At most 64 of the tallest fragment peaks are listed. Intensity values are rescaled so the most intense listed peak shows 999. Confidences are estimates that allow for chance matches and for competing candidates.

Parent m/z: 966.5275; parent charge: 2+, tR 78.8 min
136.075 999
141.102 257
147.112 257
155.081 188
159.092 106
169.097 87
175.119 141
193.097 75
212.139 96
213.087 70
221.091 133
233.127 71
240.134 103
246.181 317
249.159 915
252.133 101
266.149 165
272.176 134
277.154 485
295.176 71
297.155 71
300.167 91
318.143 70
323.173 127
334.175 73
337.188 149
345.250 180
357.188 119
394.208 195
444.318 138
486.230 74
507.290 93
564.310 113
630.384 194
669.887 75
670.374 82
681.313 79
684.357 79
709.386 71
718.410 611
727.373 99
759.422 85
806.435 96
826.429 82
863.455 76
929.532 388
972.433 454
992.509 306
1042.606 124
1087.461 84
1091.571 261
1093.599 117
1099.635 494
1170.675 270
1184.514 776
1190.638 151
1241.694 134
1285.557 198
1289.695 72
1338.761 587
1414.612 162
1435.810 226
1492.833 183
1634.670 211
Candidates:
1) YLYGPPAAGLGIEGEVVVK [more likely than not]
2) YLYGPPAAGLGLEGEVVVK [less likely]
Fragment assignments (first sequence): 147.112 = y1, 246.181 = y2, 345.250 = y3, 444.318 = y4, 630.384 = y6, 759.422 = y7, 929.532 = y9, 1042.606 = y10, 1099.635 = y11, 1170.675 = y12, 1241.694 = y13, 1338.761 = y14, 669.887 = y14(2+), 1435.810 = y15, 718.410 = y15(2+), 1492.833 = y16, 277.154 = b2, 249.159 = a2, 141.102 = int. PA-CO, 155.081 = int. GP, 169.097 = int. PA, 193.097 = int. YG-CO, 221.091 = int. YG, 240.134 = int. PAA, 252.133 = int. GPP, 266.149 = int. PPA, 297.155 = int. PAAG, 318.143 = int. YGP, 323.173 = int. GPPA, 334.175 = int. LYG, 337.188 = int. PPAA, 394.208 = int. PPAAG, 507.290 = int. PPAAGL, 136.075 = imm(Y)
Probable co-eluting peptide: IWGYETPDGSFAQFC[+57.0215]R (2+), giving 175.119 = y1, 681.313 = y5, 972.433 = y8, 1087.461 = y9, 1184.514 = y10, 1285.557 = y11, 1414.612 = y12

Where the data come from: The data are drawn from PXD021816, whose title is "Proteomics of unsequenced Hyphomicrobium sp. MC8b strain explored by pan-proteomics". Species: Hyphomicrobium sp. MC8b. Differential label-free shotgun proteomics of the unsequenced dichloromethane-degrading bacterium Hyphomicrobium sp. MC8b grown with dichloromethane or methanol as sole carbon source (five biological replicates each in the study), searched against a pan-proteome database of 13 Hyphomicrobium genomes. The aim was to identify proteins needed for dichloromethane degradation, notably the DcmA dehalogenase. Sample conditions: strain: MC8b; material: cells; medium: mineral minimal medium; time: exponential phase; genome: PRJEB40967. Proteolysis: trypsin. Instrument | Q Exactive HF.